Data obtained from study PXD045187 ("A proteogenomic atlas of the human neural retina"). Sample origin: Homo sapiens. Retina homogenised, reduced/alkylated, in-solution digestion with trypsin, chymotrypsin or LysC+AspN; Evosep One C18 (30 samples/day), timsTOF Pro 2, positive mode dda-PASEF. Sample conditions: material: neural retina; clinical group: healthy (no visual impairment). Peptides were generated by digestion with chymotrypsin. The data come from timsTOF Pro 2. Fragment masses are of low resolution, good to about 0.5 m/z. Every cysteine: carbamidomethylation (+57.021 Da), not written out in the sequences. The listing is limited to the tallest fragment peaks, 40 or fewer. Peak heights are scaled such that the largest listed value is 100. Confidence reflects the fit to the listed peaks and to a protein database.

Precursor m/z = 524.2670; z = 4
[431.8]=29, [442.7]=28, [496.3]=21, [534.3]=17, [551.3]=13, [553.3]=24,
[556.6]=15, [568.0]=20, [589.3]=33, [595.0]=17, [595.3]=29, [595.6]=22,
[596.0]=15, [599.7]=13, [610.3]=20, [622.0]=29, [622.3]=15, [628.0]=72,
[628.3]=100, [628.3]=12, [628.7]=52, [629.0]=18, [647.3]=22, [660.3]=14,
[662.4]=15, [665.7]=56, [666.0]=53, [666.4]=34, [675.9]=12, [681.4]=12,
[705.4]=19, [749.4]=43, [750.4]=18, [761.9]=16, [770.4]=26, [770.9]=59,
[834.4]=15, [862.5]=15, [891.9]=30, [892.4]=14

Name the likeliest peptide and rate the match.
VLVDKMDSTDQISKHSKY
Match confidence: 99%
Next best: none

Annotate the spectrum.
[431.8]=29 [unassigned], [442.7]=28 [unassigned], [496.3]=21 [unassigned], [534.3]=17 [y4], [551.3]=13 [unassigned], [553.3]=24 [unassigned],
[556.6]=15 [unassigned], [568.0]=20 [unassigned], [589.3]=33 [unassigned], [595.0]=17 [unassigned], [595.3]=29 [unassigned], [595.6]=22 [unassigned],
[596.0]=15 [unassigned], [599.7]=13 [unassigned], [610.3]=20 [unassigned], [622.0]=29 [unassigned], [622.3]=15 [unassigned], [628.0]=72 [unassigned],
[628.3]=100 [y16+++], [628.3]=12 [unassigned], [628.7]=52 [unassigned], [629.0]=18 [unassigned], [647.3]=22 [y11++], [660.3]=14 [unassigned],
[662.4]=15 [y5], [665.7]=56 [y17+++], [666.0]=53 [unassigned], [666.4]=34 [unassigned], [675.9]=12 [unassigned], [681.4]=12 [unassigned],
[705.4]=19 [unassigned], [749.4]=43 [y6], [750.4]=18 [y6 isotope], [761.9]=16 [unassigned], [770.4]=26 [y13++], [770.9]=59 [unassigned],
[834.4]=15 [y14++], [862.5]=15 [y7], [891.9]=30 [y15++], [892.4]=14 [unassigned]

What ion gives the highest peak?
Identity of m/z 628.3: y16+++ - the last 16 residues (VDKMDSTDQISKHSKY), charge 3+.